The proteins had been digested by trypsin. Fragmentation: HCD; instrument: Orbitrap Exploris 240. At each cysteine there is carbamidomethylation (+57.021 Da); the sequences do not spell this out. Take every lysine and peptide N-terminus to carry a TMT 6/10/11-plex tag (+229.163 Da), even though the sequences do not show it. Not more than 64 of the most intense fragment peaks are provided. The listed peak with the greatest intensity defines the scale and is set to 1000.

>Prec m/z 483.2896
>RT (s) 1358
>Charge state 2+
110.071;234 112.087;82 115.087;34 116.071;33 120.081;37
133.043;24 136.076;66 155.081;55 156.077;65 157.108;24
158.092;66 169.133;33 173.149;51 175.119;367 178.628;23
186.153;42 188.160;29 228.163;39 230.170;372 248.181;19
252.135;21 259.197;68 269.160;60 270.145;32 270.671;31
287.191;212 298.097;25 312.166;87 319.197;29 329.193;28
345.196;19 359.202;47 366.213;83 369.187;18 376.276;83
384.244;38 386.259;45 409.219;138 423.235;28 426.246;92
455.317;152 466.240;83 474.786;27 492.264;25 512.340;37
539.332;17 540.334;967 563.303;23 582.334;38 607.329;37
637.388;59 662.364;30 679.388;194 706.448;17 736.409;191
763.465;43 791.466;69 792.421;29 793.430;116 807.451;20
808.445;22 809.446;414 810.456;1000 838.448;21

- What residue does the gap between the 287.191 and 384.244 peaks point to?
  With a residue mass of 97.053, proline (P) matches the gap of 97.053.

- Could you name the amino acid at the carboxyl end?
  Arginine [R].

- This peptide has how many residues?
  It has 8 residues.

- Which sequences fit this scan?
  GPVGPPGR - good

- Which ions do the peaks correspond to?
  175.12 y1, 329.19 y3, 426.25 y4, 582.33 y6, 679.39 y7, 287.19 b1, 384.24 b2, 540.33 b4, 637.39 b5, 791.47 b7, 157.11 y1-H2O, 158.09 y1-NH3, 312.17 y3-NH3, 409.22 y4-NH3, 466.24 y5-NH3, 662.36 y7-NH3, 259.20 a1, 455.32 a3, 512.34 a4, 763.47 a7, 155.08 internal GP, 252.14 internal GPP, 112.09 R-NH3 immonium, 230.17 tag ion

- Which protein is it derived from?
  Collagen alpha-2(V) chain (Col5a2, Q3U962), residues 1105 to 1112; number of other genes with the same peptide: 1.

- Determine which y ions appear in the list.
  y1, y3, y4, y6 and y7.

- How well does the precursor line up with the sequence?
  Against the calculated m/z of 483.2901, the error is -1.1 ppm.

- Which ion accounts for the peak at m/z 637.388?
  m/z 637.388 is due to b5, that is, the first 5 residues (GPVGP), charge 1+.